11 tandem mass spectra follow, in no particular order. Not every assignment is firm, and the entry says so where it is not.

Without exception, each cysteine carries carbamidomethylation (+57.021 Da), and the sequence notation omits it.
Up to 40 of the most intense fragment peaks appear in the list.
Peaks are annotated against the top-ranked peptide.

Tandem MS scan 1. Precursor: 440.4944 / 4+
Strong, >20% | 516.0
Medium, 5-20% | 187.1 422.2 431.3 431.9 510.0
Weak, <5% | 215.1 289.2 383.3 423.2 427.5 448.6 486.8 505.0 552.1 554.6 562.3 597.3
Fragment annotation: nothing assigned
Shortlist: no reliable match

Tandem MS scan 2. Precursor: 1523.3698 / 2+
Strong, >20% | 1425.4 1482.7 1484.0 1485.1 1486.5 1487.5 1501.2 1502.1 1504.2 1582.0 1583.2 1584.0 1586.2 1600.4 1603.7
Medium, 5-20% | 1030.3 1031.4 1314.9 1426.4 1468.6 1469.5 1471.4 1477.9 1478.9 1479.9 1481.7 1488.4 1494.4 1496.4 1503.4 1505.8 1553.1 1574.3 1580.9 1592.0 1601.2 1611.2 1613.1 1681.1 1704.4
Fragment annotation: nothing assigned
Shortlist: no reliable match

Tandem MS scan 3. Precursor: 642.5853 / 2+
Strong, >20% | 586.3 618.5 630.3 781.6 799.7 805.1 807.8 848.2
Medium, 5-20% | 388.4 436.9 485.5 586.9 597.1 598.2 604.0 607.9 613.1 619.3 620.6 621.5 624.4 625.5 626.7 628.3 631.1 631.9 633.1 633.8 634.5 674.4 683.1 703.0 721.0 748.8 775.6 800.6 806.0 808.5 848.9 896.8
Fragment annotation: nothing assigned
Shortlist: unknown

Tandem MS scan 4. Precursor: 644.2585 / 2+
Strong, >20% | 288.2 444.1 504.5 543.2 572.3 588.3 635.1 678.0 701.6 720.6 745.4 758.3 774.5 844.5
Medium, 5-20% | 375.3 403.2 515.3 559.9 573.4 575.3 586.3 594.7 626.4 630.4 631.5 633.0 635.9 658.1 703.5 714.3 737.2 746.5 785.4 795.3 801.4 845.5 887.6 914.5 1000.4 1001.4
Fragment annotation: y4 = 444.1; y6 = 630.4; precursor-18(2+) = 635.1; b8 = 658.1; y9 = 801.4; b10 = 844.5; b10 isotope = 845.5
Shortlist:
1) GEQDGGGGGEPDGR, 50%

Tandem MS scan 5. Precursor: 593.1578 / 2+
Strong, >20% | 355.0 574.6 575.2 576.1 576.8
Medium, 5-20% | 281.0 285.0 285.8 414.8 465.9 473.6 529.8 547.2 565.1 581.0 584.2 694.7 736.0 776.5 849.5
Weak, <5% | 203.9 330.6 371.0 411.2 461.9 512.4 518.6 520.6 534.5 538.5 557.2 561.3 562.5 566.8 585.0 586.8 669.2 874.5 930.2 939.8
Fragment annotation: nothing assigned
Shortlist: no reliable match

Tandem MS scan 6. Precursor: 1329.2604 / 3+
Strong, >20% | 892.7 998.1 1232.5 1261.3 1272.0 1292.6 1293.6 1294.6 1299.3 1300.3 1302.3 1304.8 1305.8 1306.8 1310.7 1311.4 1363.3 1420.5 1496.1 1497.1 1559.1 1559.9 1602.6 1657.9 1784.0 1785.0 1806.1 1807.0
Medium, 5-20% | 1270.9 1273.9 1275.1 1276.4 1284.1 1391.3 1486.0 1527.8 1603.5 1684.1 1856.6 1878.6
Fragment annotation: b22(2+) = 1273.9; y24(2+) = 1363.3; y27(2+) = 1559.1; y28(2+) = 1602.6; y14 = 1657.9; y29(2+) = 1684.1; y31(2+) = 1806.1; y32(2+) = 1856.6
Shortlist:
1) CNTPFYSFMIAISDVCHTAIMSVNTIQMFSQEDK, 90%
Calculated monoisotopic mass: 3984.7865 Da | Error: -6.8 ppm | Intensity explained: 20%

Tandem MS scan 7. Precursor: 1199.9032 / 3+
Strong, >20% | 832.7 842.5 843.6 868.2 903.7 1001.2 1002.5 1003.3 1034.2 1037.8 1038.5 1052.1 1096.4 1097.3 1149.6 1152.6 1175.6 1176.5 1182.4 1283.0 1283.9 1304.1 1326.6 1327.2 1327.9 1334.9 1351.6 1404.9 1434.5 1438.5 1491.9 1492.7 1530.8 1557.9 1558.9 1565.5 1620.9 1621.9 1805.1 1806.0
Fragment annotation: y16(2+) or b16(2+) = 868.2; y21(2+) = 1096.4; y24(2+) = 1283.0; y25(2+) = 1326.6; b25(2+) = 1327.2
Shortlist:
1) LEEVFNSQSPLYGGNVEAPSGFSNEPRPIYDGK, 60%

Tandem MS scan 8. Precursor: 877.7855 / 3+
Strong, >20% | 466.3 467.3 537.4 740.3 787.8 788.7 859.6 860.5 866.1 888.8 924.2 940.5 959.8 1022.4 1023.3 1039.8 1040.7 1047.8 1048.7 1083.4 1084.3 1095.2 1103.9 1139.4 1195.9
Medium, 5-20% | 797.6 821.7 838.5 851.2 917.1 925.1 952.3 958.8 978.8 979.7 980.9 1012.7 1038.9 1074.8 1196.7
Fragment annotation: y22(3+) = 797.6; y7 = 821.7; b8-18 = 838.5; y16(2+) = 888.8; y17(2+) = 924.2; y18(2+) = 959.8; y19(2+) = 1039.8; y20(2+) = 1103.9; y21(2+) = 1139.4; y22(2+) = 1195.9
Shortlist:
1) QLLAQCAAPLDESDGIKPTLLYSK, 90%
Calculated monoisotopic mass: 2630.3626 Da | Error: -10.6 ppm | Intensity explained: 27%

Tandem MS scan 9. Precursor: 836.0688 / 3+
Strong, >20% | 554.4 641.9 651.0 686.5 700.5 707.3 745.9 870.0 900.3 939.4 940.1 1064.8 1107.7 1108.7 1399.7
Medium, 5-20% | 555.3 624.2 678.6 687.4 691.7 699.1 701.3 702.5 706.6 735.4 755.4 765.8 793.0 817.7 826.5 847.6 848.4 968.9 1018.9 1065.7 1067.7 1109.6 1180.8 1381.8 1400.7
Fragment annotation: y9(2+) = 554.4; b10-18(2+) = 641.9; b10(2+) = 651.0; b11(2+) = 700.5; y7 = 847.6; b17(2+) = 1067.7; y9 = 1107.7; y9 isotope = 1108.7; b19(2+) = 1180.8; b11 = 1399.7; b11 isotope = 1400.7
Shortlist:
1) EQVFLHCEQEVPYCSQVLIK, 90%
Calculated monoisotopic mass: 2505.2032 Da | Error: -7.4 ppm | Intensity explained: 44%

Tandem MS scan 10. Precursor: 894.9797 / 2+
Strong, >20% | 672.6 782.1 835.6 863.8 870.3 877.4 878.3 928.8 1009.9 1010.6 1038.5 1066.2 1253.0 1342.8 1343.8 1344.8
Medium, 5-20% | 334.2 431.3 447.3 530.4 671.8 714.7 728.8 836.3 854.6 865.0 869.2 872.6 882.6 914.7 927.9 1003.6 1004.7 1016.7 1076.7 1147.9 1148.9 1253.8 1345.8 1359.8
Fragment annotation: b3 = 334.2; y4 = 431.3; b4 = 447.3; y5 = 530.4; y13(2+) = 728.8; y9 = 1003.6; y9 isotope = 1004.7; y12 = 1342.8
Shortlist:
1) AVYIPLELCTVVAGQR, 60%

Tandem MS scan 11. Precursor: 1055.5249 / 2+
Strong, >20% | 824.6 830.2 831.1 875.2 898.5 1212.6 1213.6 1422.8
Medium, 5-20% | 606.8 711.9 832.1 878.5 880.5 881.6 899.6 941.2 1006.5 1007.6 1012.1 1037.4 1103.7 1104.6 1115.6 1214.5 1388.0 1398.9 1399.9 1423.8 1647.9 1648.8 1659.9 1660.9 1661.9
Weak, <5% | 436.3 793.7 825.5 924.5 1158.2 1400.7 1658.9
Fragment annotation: y14(2+) = 606.8; y16(2+) = 711.9; y18(2+) = 824.6; y19(2+) = 875.2; b8-18 = 880.5; b8 = 898.5; b8 isotope = 899.6; y20(2+) = 924.5; y13 = 1115.6; y14 = 1212.6; y14 isotope = 1213.6; y16 = 1422.8; y16 isotope = 1423.8; y18 = 1647.9; y18 isotope = 1648.8
Shortlist:
1) VYVTPQPLPPPGSSGSGEAGGR, 90%
Calculated monoisotopic mass: 2109.0491 Da | Error: -6.6 ppm | Intensity explained: 56%

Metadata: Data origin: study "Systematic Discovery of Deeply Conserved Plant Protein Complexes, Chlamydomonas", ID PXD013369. The sample analysed here came from Chlamydomonas reinhardtii. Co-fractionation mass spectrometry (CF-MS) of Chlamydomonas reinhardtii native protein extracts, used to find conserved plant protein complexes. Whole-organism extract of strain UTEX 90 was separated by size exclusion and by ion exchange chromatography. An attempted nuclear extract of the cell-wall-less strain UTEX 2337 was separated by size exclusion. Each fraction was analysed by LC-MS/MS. Experimental condition: run type: fraction series; strain: UTEX 2337 (cell wall-less); material: whole cells; extract: nuclear extract (CelLytic PN kit); method: size exclusion fractionation (BioSep-SEC-s4000), Orbitrap Fusion; fraction: 34. Protein cleavage by trypsin. Fragment masses are of low resolution, good to about 0.5 m/z.